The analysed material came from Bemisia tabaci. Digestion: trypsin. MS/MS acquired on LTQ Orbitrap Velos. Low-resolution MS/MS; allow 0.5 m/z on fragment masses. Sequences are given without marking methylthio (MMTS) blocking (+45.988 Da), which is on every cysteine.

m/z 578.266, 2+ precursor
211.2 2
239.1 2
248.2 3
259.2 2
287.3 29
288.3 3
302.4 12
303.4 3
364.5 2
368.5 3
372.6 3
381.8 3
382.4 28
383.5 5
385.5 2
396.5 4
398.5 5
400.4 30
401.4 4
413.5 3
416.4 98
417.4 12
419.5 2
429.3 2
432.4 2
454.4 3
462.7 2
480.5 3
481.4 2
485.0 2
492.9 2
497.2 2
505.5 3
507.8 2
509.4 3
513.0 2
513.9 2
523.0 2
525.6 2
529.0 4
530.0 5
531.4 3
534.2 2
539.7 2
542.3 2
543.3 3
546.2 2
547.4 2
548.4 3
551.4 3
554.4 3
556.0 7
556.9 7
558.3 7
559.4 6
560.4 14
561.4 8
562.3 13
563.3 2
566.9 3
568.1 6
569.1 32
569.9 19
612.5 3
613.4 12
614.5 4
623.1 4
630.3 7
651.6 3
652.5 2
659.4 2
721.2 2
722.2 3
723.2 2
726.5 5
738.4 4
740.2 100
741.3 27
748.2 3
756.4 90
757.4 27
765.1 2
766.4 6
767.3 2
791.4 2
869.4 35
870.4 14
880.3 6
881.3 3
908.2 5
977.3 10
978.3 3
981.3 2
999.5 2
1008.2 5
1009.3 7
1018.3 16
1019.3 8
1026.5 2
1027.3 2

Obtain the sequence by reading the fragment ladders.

The neutral mass is 1154.517 Da for the 2+ precursor at m/z 578.266.

Starting from water plus a proton (19.018), the y series reads from the C-terminus:
y2 248.2: +229.2 = a gap, perhaps D + N, or K/Q + T
y4 416.4: +168.2 = a gap, perhaps A + P
y5 531.4: +115.0 = D
y6 659.4: +128.0 = K/Q
y7 756.4: +97.0 = P
y8 869.4: +113.0 = L/I
y9 1018.3: +148.9 = C(+45.99)
From: last y ion; to: whole peptide (MH+); difference: 137.2 = H

b series, N-terminal end first, starting from the mass of a proton (1.007):
b2 287.3: +286.3 = a gap, perhaps C(+45.99) + H
b3 400.4: +113.1 = L/I
b4 497.2: +96.8 = P
b6 740.2: +243.0 = a gap, perhaps D + K/Q, or E + N, or G + W, or R + S
b8 908.2: +168.0 = a gap, perhaps A + P
b9 1009.3: +101.1 = T
Going from the last b ion to the whole peptide (MH+ minus water): 128.2 = K/Q

Sequence with mass gaps: HCLP(K/Q)D[168.0 Da]T(K/Q). L = Leu or Ile.

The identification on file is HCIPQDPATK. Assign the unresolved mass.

168.0 Da is PA, whose residues add up to 168.090.
The whole peptide comes to 1154.521 Da, against 1154.517 measured.

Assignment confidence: 99%
Peaks accounted for: 248.2 [y2] | 287.3 [b2] | 400.4 [b3] | 401.4 [b3 M+1] | 416.4 [y4] | 417.4 [y4 M+1] | 497.2 [b4] | 531.4 [y5] | 569.1 [precursor-H2O++] | 659.4 [y6] | 722.2 [b6-H2O] | 738.4 [y7-H2O] | 740.2 [b6] | 741.3 [b6 M+1] | 756.4 [y7] | 757.4 [y7 M+1] | 869.4 [y8] | 870.4 [y8 M+1] | 908.2 [b8] | 1009.3 [b9] | 1018.3 [y9] | 1019.3 [y9 M+1]